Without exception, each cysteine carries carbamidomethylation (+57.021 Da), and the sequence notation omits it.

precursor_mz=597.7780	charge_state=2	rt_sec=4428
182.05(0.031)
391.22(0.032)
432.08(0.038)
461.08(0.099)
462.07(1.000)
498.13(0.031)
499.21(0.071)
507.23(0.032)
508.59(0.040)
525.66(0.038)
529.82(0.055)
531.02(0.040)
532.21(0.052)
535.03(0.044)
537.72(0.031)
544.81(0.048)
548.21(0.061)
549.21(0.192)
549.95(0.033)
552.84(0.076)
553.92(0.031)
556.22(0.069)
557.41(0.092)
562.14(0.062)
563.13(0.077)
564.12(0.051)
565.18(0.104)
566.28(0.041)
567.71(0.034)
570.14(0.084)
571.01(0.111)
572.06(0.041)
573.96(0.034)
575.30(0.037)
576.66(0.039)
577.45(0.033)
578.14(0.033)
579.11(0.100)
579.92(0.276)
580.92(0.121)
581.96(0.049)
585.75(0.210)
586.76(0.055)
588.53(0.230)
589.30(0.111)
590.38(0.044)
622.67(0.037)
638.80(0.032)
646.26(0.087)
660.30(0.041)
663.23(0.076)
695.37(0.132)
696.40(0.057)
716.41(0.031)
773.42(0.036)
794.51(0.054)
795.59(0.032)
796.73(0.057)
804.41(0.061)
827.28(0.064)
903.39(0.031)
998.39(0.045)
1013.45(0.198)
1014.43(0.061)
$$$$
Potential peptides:
1. YGAVGTFMSVY	99%
Modified residues: none
Monoisotopic mass: 1193.5427 Da
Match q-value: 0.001
Cleavage: one end was not made by the enzyme
Stretches of unproven order: Y1-A3, G5-T6, S9-V10
Ion assignments: 182.05 [y1+], 499.21 [y4+], 646.26 [y5+], 804.41 [y7+], 903.39 [y8+], 391.22 [b4+], 549.21 [b6+], 827.28 [b8+], 1013.45 [b10+], 588.53 [parent-H2O++], 1014.43 [b10+ isotope]

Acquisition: Protease used: trypsin. Fragmentation = CID. Low-resolution MS/MS; allow 0.5 m/z on fragment masses.